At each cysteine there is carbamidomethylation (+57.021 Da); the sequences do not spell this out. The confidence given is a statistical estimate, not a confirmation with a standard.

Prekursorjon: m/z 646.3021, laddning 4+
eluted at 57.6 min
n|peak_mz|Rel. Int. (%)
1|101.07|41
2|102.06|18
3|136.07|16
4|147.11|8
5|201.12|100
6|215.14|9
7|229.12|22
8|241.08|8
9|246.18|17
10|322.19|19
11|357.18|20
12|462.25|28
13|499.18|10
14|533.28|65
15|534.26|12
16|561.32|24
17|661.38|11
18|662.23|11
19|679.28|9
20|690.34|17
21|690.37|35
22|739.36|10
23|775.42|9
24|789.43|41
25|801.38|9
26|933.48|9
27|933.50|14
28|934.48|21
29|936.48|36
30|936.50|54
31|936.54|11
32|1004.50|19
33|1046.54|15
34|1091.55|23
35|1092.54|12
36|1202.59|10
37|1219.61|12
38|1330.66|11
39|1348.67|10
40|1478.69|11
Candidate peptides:
- YSNDGAALAELEEQSASANKPNFR - 90%
Precursor error: -9.7 ppm | Share of listed intensity explained: 34% | Bonds covered: 10 of 23
Marked peaks: 101.07 -> immonium Q, 102.06 -> immonium E, 136.07 -> immonium Y, 322.19 -> y2, 533.28 -> y4, 661.38 -> y5, 662.23 -> b7-NH3, 679.28 -> b7, 739.36 -> y13 2+, 775.42 -> y6, 933.48 -> y8, 1091.55 -> y10, 1202.59 -> y11-NH3, 1219.61 -> y11, 1330.66 -> y12-H2O, 1348.67 -> y12
Looks chimeric with: DLQFVEVTDVK, charge 2, m/z 646.83; its peaks: 147.11 -> y1, 229.12 -> b2, 246.18 -> y2, 357.18 -> b3, 462.25 -> y4, 690.37 -> y6, 789.43 -> y7, 936.50 -> y8

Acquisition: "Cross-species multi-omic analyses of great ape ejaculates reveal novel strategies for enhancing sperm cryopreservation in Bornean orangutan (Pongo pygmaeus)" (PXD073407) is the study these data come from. Organisms in this study: Pan troglodytes and Pongo pygmaeus. Experimental condition: material: sperm cells. Digestion enzyme: trypsin. The instrument used was Orbitrap Fusion.